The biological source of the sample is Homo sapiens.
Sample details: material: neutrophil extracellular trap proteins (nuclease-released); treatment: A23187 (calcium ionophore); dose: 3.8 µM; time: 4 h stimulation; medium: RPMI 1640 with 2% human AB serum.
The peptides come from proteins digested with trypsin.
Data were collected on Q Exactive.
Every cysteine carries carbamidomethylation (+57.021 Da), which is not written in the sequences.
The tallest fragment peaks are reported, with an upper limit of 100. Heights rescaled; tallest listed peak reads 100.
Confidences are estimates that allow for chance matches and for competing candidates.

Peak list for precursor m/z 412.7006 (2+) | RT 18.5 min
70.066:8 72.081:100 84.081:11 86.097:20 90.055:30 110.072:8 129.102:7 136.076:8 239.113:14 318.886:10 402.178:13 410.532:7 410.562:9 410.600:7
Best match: THYYAVA (80%)
Observed mass: 823.387 Da
Peak labels: Imm-V 72.081, y1 90.055, Imm-H 110.072, Imm-Y 136.076, b2 239.113, b3 402.178